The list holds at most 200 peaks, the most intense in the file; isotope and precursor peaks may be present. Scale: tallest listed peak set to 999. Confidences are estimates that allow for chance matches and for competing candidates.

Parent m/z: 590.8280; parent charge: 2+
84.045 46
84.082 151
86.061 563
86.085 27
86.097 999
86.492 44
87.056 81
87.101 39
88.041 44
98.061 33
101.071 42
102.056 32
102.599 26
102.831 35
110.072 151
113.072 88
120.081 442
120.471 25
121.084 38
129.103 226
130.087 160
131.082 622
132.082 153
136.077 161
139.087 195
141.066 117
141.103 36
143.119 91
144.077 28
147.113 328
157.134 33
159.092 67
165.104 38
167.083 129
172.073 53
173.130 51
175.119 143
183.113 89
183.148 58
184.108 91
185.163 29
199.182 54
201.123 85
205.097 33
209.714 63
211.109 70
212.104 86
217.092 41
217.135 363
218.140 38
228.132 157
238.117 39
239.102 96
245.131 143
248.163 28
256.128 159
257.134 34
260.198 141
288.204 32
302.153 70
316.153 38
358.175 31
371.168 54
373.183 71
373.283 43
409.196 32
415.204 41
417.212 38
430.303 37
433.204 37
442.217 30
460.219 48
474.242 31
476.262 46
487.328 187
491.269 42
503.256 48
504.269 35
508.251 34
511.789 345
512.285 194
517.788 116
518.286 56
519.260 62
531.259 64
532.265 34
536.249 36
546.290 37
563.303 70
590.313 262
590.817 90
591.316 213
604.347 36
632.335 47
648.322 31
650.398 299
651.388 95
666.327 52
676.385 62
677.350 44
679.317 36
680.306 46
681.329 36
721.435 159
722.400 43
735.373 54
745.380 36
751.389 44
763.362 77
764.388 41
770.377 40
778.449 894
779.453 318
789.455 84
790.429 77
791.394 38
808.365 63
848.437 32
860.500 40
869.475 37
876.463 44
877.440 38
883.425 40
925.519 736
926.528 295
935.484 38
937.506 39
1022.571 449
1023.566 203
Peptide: [+57.0215]-TPFGAYGGLLK (confidence 0.85) or anything else (confidence 0.15)
PTMs: carbamidomethylation on the N-terminus
Formula: C56H85N13O15
Monoisotopic mass: 1179.6288 Da
Error: +10.7 ppm
Matched intensity: 55%
Cleavages seen: 10 of 10
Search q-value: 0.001
Annotated peaks:
147.113  y1
260.198  y2
373.283  y3
430.303  y4
487.328  y5
778.449  y8
925.519  y9
1022.571  y10
511.789  y10^2+
256.128  b2
460.219  b4
531.259  b5
808.365  b8
129.103  y1-H2O
130.087  y1-NH3
238.117  b2-H2O
131.082  a1
228.132  a2
205.097  int(FG)
217.135  int(PF-CO)
245.131  int(PF)
302.153  int(PFG)
536.249  int(PFGAY)
84.082  immonium K-NH3
86.097  immonium L/I
120.081  immonium F
136.077  immonium Y
87.101  immonium L/I M+1
121.084  immonium F M+1
218.140  int(PF-CO) M+1
257.134  b2 M+1
532.265  b5 M+1
779.453  y8 M+1
926.528  y9 M+1
1023.566  y10 M+1

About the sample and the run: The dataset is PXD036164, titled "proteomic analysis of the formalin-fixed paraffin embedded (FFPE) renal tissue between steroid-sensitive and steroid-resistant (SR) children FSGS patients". The sample analysed here came from Homo sapiens. Pediatric focal segmental glomerulosclerosis patients were compared by steroid response to find proteins and pathways linked to steroid resistance. Formalin-fixed paraffin-embedded renal biopsies from steroid-sensitive and steroid-resistant patients were profiled by label-free LC-MS/MS proteomics. Recorded for this sample: material: kidney biopsy, formalin-fixed paraffin-embedded; clinical group: focal segmental glomerulosclerosis (children). Proteolysis was carried out with trypsin. Which instrument and fragmentation? Q Exactive HF and HCD.